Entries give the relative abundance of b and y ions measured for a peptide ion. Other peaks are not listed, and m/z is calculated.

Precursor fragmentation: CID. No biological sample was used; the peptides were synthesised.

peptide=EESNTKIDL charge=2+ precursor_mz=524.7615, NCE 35
247.129 49 y2
259.092 7 b2
295.181 2 y5²⁺
345.159 3 b6²⁺
352.203 1 y6²⁺
360.213 15 y3
395.719 12 y7²⁺
401.701 3 b7²⁺
459.214 100 b8²⁺
460.167 42 b4
460.240 42 y8²⁺
488.308 43 y4
561.215 5 b5
589.356 17 y5
689.310 6 b6
703.398 7 y6
790.430 27 y7
802.394 13 b7
917.421 8 b8
919.473 15 y8

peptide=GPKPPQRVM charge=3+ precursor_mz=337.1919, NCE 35
142.092 1 b3²⁺
150.058 4 y1
155.081 14 b2
190.618 1 b4²⁺
203.118 1 y3²⁺
239.145 2 b5²⁺
249.127 2 y2
267.147 1 y4²⁺
283.176 3 b3
303.174 8 b6²⁺
364.200 8 y6²⁺
380.229 9 b4
381.224 12 b7²⁺
405.228 16 y3
428.247 100 y7²⁺
430.759 20 b8²⁺
476.773 7 y8²⁺
477.282 4 b5
533.286 8 y4
605.341 1 b6
630.339 2 y5
727.392 1 y6

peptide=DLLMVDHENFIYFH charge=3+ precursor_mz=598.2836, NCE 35
229.118 20 b2
233.608 1 y3²⁺
290.150 1 y4²⁺
303.145 2 y2
342.202 19 b3
412.702 1 b7²⁺
420.706 1 y6²⁺
466.208 19 y3
473.243 7 b4
477.223 1 b8²⁺
485.227 2 y7²⁺
553.756 3 y8²⁺
572.311 7 b5
579.293 19 y4
607.779 10 b10²⁺
611.270 15 y9²⁺
660.804 33 y10²⁺
664.321 10 b11²⁺
687.338 1 b6
726.324 91 y11²⁺
726.361 91 y5
745.853 1 b12²⁺
782.866 100 y12²⁺
819.387 1 b13²⁺
824.397 1 b7
839.408 2 y13²⁺
840.404 2 y6
953.440 1 b8
969.446 1 y7
1067.483 3 b9
1106.505 1 y8
1214.551 4 b10
1221.532 1 y9
1320.601 1 y10
1327.635 1 b11

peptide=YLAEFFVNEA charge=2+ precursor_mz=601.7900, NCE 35
219.098 2 y2
277.155 1 b2
333.140 19 y3
348.192 6 b3
432.209 22 y4
477.234 20 b4
579.277 100 y5
624.303 25 b5
726.346 16 y6
771.371 33 b6
855.388 3 y7
870.440 29 b7
926.425 2 y8
984.483 3 b8
1113.525 5 b9

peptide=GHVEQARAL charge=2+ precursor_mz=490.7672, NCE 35
195.088 72 b2
203.139 1 y2
276.132 11 b5²⁺
294.156 44 b3
311.651 1 b6²⁺
344.193 1 y6²⁺
359.240 11 y3
389.701 32 b7²⁺
393.727 1 y7²⁺
423.199 15 b4
425.220 39 b8²⁺
430.277 17 y4
462.257 9 y8²⁺
551.257 8 b5
558.336 23 y5
622.294 7 b6
687.378 90 y6
778.395 2 b7
786.447 100 y7
849.433 1 b8

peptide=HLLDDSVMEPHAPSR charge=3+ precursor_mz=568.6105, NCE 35
175.119 2 y1
240.134 1 b4²⁺
251.150 26 b2
262.151 1 y2
284.154 9 y5²⁺
332.680 38 y6²⁺
341.164 2 b6²⁺
359.204 22 y3
364.234 3 b3
397.201 1 y7²⁺
430.241 23 y4
456.218 2 b8²⁺
462.721 10 y8²⁺
479.261 5 b4
512.256 4 y9²⁺
520.740 2 b9²⁺
555.772 22 y10²⁺
594.288 8 b5
613.285 41 y11²⁺
637.795 12 b11²⁺
664.353 65 y6
670.799 19 y12²⁺
673.314 11 b12²⁺
681.320 9 b6
727.341 100 y13²⁺
765.356 3 b14²⁺
780.389 21 b7
793.395 12 y7
911.429 10 b8
924.436 16 y8
1023.504 3 y9
1040.472 20 b9
1110.536 1 y10
1137.525 1 b10
1340.590 1 y12

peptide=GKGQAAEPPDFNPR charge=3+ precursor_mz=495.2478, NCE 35
175.119 1 y1
186.106 1 b4²⁺
186.124 1 b2
193.611 1 y3²⁺
243.145 1 b3
257.143 1 b6²⁺
267.145 1 y4²⁺
272.172 1 y2
321.664 2 b7²⁺
370.190 5 b8²⁺
371.204 1 b4
373.185 3 y6²⁺
386.215 2 y3
418.717 2 b9²⁺
421.711 100 y7²⁺
442.241 1 b5
476.230 2 b10²⁺
486.233 4 y8²⁺
513.278 4 b6
521.751 1 y9²⁺
533.283 2 y4
549.764 1 b11²⁺
557.270 1 y10²⁺
606.786 1 b12²⁺
642.321 37 b7
648.310 2 y5
649.810 2 y12²⁺
655.312 1 b13²⁺
713.857 1 y13²⁺
739.373 1 b8
745.363 8 y6
842.416 4 y7
951.453 1 b10
971.458 1 y8
1042.495 1 y9
1098.521 1 b11
1113.532 1 y10